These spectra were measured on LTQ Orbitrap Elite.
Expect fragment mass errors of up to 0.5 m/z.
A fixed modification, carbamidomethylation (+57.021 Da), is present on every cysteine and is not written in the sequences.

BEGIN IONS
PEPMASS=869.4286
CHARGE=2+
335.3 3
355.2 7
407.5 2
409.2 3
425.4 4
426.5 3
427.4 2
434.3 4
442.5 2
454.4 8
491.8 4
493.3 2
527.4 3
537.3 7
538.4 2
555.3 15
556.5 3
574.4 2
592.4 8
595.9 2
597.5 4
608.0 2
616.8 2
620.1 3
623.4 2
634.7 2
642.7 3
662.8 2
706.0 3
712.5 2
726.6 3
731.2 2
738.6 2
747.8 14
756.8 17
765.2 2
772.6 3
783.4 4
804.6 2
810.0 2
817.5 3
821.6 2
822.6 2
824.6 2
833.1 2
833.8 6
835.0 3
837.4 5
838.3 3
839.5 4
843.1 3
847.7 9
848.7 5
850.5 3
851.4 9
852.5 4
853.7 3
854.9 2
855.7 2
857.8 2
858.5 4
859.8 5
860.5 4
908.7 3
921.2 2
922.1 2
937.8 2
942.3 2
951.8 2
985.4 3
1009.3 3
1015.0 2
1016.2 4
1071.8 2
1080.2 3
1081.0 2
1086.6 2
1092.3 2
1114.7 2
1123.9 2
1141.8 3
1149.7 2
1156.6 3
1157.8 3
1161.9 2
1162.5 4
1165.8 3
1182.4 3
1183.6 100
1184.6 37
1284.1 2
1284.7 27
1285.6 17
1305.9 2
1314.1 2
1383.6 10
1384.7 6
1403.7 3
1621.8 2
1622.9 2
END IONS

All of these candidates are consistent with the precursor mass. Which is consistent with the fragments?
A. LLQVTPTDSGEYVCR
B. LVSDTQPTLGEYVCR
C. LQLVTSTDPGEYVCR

Candidate A.

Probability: 0.99
Peak annotations:
* 335.3 = y2 +CR
* 434.3 = y3 +V
* 597.5 = y4 +Y
* 783.4 = y6 +GE
* 985.4 = y8 +DS
* 1183.6 = y10 +PT
* 592.4 = y10^2
* 1284.7 = y11 +T
* 1383.6 = y12 +V
* 756.8 = y13^2 +Q
* 355.2 = b3 +LLQ
* 454.4 = b4 +V
* 555.3 = b5 +T
* 1403.7 = b13
* 537.3 = b5-18
* 850.5 = b8-18
* 851.4 = b8-17
* 527.4 = a5
* 747.8 = y13-18^2 or y13-17^2
* 860.5 = parent-18^2
* 556.5 = b5 iso1
* 1184.6 = y10 iso1
* 1285.6 = y11 iso1
* 1384.7 = y12 iso1